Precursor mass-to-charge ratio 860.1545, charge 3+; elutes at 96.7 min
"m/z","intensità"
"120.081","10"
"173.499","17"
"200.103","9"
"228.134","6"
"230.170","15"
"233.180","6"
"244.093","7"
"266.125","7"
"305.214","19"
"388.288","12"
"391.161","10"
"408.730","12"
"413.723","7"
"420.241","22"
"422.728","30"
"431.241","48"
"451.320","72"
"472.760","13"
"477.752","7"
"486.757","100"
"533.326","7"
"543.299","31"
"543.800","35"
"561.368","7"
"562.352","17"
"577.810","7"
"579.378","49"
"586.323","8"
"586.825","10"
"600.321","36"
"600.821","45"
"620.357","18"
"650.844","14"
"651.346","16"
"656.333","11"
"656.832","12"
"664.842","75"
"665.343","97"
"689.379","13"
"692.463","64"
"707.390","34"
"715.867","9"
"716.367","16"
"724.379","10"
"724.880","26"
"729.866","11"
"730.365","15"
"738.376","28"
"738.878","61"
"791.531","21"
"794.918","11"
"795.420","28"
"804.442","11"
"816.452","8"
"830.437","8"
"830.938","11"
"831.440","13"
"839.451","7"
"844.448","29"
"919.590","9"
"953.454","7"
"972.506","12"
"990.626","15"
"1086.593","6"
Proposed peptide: (tmtpro)-DLSSHQLNEFLAQVLQK(tmtpro) 99%
PTMs: a TMTpro tag on the N-terminus and a TMTpro tag on K17 | Precursor mass error: +0.2 ppm | Intensity explained: 75% | From protein: Leukotriene A-4 hydrolase (Lta4h, P30349) | Position in protein: 494-510 | Species: Rattus norvegicus
Peak annotations: {"451.320": "y1", "579.378": "y2", "692.463": "y3", "791.531": "y4", "919.590": "y5", "990.626": "y6", "420.241": "b1", "533.326": "b2", "620.357": "b3", "707.390": "b4", "844.448": "b5", "422.728": "b5^2+", "972.506": "b6", "486.757": "b6^2+", "543.299": "b7^2+", "600.321": "b8^2+", "664.842": "b9^2+", "738.376": "b10^2+", "794.918": "b11^2+", "830.437": "b12^2+", "561.368": "y2-H2O", "562.352": "y2-NH3", "689.379": "b4-H2O", "413.723": "b5-H2O^2+", "477.752": "b6-H2O^2+", "656.333": "b9-NH3^2+", "729.866": "b10-NH3^2+", "816.452": "a5", "200.103": "AQ internal", "228.134": "LN internal", "244.093": "NE internal", "266.125": "HQ internal", "391.161": "NEF internal", "120.081": "imm. F", "305.214": "tag ion", "543.800": "b7^2+ 13C", "600.821": "b8^2+ 13C", "656.832": "b9-NH3^2+ 13C", "665.343": "b9^2+ 13C", "730.365": "b10-NH3^2+ 13C", "830.938": "b12^2+ 13C", "831.440": "b12^2+ 13C2"}

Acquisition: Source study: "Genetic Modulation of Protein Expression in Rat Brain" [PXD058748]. Organism of origin: Rattus norvegicus. Sample conditions: material: whole brain. Proteolysis: trypsin. Which instrument and fragmentation? Orbitrap Fusion and HCD.